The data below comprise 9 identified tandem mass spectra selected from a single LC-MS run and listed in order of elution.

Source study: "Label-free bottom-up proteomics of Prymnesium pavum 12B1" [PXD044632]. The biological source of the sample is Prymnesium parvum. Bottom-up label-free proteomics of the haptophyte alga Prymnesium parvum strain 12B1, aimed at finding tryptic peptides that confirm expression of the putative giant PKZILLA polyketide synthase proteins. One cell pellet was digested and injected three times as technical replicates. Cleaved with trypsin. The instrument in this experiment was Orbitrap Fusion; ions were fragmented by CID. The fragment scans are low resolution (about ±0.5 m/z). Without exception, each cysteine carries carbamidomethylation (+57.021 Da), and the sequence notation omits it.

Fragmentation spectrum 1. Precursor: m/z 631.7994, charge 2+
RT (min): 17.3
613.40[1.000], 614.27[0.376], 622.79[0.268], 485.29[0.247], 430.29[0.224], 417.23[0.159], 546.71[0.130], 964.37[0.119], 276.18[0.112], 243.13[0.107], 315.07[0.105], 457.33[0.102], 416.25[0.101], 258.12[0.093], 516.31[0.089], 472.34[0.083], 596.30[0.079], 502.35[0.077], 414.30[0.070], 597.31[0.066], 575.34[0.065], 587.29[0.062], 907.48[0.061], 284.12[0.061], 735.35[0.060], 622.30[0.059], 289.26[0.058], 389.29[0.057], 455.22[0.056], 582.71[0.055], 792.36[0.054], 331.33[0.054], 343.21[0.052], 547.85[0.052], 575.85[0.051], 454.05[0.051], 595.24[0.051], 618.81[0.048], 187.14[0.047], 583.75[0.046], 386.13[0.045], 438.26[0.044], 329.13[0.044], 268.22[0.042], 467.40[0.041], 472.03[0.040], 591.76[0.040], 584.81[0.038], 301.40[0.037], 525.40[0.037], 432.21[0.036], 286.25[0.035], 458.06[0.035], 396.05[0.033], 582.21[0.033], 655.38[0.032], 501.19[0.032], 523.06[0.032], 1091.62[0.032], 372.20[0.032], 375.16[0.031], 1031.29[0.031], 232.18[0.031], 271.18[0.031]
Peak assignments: [(232.18, "y2 +GR"), (331.33, "y3 +V"), (432.21, "y4 +T"), (735.35, "y7 +SSE"), (792.36, "y8 +G"), (907.48, "y9 +D"), (964.37, "y10 +G"), (546.71, "y11 2+ +Q"), (414.30, "y4-H2O"), (271.18, "a3"), (587.29, "a7"), (622.79, "prec-H2O 2+")]
Candidate sequences:
1) VAQGDGSSETVGR	90%
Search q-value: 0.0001

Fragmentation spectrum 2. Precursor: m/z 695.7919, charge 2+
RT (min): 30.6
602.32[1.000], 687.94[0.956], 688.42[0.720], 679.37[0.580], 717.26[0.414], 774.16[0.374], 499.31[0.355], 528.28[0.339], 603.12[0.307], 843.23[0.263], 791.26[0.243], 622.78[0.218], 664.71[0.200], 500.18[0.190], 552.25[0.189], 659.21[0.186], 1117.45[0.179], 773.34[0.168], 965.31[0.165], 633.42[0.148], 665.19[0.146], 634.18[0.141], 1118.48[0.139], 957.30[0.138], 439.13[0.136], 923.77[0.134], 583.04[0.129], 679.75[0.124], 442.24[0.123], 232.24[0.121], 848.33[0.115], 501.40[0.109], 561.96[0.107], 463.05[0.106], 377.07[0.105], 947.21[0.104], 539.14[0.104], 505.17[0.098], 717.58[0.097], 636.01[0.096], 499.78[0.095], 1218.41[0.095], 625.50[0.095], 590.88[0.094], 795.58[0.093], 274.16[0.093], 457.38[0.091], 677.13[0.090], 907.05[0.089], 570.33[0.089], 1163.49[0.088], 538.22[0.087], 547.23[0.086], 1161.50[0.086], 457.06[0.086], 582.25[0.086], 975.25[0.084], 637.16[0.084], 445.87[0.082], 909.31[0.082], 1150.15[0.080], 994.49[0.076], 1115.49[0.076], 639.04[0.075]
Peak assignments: [(232.24, "y2 +GR"), (499.31, "y5 +PAV"), (843.23, "y8 +DND"), (957.30, "y9 +N"), (1117.45, "y10 +C"), (639.04, "y11 2+ +C"), (274.16, "b2 +LC"), (1118.48, "y10 isotope")]
Candidate sequences:
1) LCCNDNDPAVGR	90%
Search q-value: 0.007

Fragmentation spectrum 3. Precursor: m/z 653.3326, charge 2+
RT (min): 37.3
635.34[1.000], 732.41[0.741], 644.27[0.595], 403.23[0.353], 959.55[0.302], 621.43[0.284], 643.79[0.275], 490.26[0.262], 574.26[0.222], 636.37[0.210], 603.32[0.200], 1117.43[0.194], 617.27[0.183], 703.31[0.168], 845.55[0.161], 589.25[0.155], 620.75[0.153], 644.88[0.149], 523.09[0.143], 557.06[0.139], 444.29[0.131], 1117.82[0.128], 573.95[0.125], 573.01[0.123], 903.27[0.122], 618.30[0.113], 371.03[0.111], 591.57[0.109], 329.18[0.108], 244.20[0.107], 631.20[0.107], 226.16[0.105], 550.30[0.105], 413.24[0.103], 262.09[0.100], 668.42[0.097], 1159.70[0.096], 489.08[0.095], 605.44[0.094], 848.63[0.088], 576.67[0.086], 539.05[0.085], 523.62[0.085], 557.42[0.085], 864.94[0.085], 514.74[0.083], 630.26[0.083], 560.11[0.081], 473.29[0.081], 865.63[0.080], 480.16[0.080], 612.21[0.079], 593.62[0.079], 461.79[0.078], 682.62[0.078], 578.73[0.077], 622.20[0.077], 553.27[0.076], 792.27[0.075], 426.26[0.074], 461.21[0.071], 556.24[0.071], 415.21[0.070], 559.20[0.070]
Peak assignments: [(403.23, "y4"), (490.26, "y5 +S"), (603.32, "y6 +L"), (732.41, "y7 +E"), (845.55, "y8 +I"), (959.55, "y9 +N"), (480.16, "y9 2+"), (1117.43, "y11 +SA"), (559.20, "y11 2+"), (461.21, "b5"), (574.26, "b6 +I"), (703.31, "b7 +E"), (1159.70, "b12"), (556.24, "b6-H2O"), (329.18, "b4-H2O or y3-NH3"), (644.27, "prec-H2O 2+")]
Candidate sequences:
1) TSSANIELSGAQK	99%
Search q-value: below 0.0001

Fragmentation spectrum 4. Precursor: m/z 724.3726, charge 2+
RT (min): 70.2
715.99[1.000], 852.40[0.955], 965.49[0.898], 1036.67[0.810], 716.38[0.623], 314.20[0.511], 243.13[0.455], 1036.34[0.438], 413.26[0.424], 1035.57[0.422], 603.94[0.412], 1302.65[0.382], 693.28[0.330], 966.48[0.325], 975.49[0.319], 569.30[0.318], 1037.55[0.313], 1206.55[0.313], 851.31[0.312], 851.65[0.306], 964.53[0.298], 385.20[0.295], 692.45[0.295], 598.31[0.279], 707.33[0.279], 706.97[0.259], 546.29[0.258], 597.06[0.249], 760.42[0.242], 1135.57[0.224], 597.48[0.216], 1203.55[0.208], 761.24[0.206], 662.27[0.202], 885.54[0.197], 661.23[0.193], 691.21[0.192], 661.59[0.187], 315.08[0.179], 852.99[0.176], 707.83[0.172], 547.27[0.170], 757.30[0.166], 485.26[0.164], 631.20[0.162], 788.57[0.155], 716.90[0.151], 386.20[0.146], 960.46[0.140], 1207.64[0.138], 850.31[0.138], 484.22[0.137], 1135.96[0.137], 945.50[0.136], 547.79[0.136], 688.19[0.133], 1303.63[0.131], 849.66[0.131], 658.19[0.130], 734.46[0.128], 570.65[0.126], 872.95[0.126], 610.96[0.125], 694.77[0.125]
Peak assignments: [(851.31, "y8"), (964.53, "y9 +L"), (1035.57, "y10 +A"), (243.13, "b2 +LE"), (314.20, "b3 +A"), (413.26, "b4 +V"), (484.22, "b5 +A"), (597.48, "b6 +L"), (757.30, "b7 +C"), (385.20, "a4 or y4-NH3")]
Candidate sequences:
1) LEAVALCDSSGVVK	90%
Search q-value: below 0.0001

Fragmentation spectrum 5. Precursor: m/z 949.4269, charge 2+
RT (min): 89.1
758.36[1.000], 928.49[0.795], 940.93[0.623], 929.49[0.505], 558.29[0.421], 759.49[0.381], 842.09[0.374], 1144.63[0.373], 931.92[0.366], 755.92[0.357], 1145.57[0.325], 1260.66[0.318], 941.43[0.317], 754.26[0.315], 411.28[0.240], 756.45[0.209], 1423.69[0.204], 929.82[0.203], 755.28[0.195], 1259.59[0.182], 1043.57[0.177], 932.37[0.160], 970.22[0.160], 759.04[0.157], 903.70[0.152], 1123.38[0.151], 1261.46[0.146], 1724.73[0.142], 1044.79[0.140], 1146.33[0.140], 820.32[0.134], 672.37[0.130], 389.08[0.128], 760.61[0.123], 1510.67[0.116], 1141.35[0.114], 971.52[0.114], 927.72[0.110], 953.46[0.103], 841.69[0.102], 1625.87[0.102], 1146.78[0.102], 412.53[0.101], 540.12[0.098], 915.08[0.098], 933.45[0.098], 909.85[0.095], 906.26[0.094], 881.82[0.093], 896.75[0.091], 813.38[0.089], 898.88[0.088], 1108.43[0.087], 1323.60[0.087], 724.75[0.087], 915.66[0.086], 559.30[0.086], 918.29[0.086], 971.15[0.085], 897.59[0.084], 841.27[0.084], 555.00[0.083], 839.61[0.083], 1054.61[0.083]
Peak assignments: [(411.28, "y3 +HVR"), (558.29, "y4 +F"), (758.36, "y6 +SL"), (928.49, "y8 +GI"), (1043.57, "y9 +D"), (1144.63, "y10 +T"), (1259.59, "y11 +D"), (898.88, "y16 2+"), (389.08, "b4"), (754.26, "b7 +SYD"), (970.22, "b9 +TD"), (559.30, "y4 isotope"), (755.28, "b7 isotope"), (929.49, "y8 isotope"), (971.15, "b9 isotope"), (1145.57, "y10 isotope")]
Candidate sequences:
1) TDGDSYDTDGISLFHVR	99%
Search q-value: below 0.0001

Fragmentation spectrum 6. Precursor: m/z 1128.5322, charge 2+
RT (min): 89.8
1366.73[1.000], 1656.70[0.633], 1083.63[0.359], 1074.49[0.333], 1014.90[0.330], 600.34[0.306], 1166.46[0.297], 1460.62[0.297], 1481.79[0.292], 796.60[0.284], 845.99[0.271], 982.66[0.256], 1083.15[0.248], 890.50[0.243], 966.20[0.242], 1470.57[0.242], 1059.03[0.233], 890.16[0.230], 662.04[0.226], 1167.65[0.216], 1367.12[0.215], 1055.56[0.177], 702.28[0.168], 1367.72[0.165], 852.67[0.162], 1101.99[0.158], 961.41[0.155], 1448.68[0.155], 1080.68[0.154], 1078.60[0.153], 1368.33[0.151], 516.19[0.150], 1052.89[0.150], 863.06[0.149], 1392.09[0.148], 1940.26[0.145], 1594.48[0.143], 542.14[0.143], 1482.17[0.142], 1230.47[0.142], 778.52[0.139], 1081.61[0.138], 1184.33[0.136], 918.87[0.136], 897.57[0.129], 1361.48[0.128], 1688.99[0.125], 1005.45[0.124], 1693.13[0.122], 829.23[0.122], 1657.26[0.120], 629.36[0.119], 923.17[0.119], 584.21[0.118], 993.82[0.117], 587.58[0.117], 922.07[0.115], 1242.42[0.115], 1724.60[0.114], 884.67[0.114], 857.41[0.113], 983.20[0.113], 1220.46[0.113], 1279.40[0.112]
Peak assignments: [(600.34, "y6"), (796.60, "y8 +PV"), (982.66, "y10 +GE"), (1083.63, "y11 +T"), (1366.73, "y13 +PW"), (1481.79, "y14 +D"), (890.50, "b8"), (1460.62, "b13"), (1656.70, "b15 +PV"), (778.52, "y8-H2O"), (516.19, "b5-H2O")]
Candidate sequences:
1) STESEQLDPWTGEPVPDAVAK	90%
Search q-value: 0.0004

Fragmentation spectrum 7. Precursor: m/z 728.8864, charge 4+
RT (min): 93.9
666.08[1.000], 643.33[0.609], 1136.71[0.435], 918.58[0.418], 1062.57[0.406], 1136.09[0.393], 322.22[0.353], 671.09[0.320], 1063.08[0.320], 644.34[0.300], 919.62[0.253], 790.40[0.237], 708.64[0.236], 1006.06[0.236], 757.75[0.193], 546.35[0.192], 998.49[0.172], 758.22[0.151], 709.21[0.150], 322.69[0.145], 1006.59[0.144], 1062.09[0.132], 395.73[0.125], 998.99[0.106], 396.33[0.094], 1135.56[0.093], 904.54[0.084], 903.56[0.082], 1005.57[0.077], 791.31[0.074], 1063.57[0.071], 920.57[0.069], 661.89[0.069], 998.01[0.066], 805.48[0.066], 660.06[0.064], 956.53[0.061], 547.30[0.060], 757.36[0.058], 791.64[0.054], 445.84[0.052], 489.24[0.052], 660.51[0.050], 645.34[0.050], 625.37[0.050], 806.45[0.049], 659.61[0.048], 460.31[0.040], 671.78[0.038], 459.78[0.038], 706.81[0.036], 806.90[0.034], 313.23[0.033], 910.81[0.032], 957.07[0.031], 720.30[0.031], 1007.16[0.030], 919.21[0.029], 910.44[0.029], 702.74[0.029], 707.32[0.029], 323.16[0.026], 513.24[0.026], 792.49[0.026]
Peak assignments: [(489.24, "y5"), (546.35, "y6 +G"), (643.33, "y7 +P"), (322.22, "y7 2+"), (790.40, "y8 +F"), (395.73, "y8 2+"), (903.56, "y9 +I"), (998.01, "y20 2+"), (666.08, "y20 3+"), (805.48, "b8"), (918.58, "b9 +I"), (1005.57, "b20 2+"), (671.09, "b20 3+"), (1062.09, "b21 2+ +I"), (708.64, "b21 3+"), (1136.09, "b22 2+ +F"), (757.75, "b22 3+"), (547.30, "y6 isotope"), (644.34, "y7 isotope"), (791.31, "y8 isotope")]
Candidate sequences:
1) AIALLDHAIPGTQEAGSHQVIFPGGTVGR	90%
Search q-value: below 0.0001

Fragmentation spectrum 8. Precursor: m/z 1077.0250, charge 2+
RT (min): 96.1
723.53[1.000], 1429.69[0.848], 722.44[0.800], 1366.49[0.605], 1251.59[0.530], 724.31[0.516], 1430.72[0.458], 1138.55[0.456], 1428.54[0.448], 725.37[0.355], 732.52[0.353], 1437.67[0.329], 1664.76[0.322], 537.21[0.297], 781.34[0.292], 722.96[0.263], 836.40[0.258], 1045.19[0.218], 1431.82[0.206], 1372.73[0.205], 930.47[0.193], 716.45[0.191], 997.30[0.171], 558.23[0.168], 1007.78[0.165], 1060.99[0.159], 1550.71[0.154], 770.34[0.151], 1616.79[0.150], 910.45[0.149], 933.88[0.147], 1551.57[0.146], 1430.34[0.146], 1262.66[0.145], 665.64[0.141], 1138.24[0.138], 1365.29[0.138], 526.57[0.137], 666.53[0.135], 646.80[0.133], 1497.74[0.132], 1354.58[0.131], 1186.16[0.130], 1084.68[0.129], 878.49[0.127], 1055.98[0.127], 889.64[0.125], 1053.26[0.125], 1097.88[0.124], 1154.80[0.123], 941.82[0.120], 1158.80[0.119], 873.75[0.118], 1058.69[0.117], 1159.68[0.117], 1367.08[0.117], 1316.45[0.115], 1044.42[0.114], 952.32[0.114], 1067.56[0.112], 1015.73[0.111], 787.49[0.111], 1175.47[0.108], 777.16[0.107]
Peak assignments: [(537.21, "y4"), (781.34, "y6 +ED"), (1138.55, "y9 +NKD"), (1251.59, "y10 +L"), (1366.49, "y11 +D"), (1437.67, "y12 +A"), (1550.71, "y13 +L"), (1664.76, "y14 +N"), (889.64, "y15 2+ +I"), (716.45, "b6"), (787.49, "b7 +A"), (1372.73, "b12"), (1616.79, "b14 +ED"), (770.34, "b7-NH3"), (1551.57, "y13 isotope")]
Candidate sequences:
1) VFEINLADLNKDEDQAYR	99%
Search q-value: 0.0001

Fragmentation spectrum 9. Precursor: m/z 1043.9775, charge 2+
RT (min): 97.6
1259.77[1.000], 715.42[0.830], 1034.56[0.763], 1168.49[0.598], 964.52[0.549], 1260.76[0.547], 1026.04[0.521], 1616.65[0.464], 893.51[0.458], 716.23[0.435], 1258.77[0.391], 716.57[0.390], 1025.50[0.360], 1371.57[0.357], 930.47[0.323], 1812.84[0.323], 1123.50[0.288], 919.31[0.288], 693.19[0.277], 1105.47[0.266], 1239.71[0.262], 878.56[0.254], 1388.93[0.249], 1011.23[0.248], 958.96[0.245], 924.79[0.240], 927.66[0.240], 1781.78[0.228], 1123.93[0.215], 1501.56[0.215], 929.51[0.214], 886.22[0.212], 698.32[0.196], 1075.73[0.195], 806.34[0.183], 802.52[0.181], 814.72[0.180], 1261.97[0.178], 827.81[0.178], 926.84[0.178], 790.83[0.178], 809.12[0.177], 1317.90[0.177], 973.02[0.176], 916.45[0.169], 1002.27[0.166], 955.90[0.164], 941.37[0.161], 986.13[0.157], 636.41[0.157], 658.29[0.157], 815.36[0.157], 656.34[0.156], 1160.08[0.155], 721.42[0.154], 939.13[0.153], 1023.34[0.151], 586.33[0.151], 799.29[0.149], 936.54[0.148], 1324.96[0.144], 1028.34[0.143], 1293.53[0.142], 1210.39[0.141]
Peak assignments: [(693.19, "y6"), (806.34, "y7 +L"), (893.51, "y8 +S"), (964.52, "y9 +A"), (1168.49, "y11 +GF"), (1239.71, "y12 +A"), (1501.56, "y14 +DF"), (1616.65, "y15 +D"), (809.12, "y15 2+"), (586.33, "b6"), (919.31, "b9 +DFA"), (1123.50, "b11 +GF"), (1812.84, "b18"), (1105.47, "b11-H2O"), (1034.56, "prec-H2O 2+")]
Candidate sequences:
1) GVSQVDDFAGFASLSSEDQK	90%
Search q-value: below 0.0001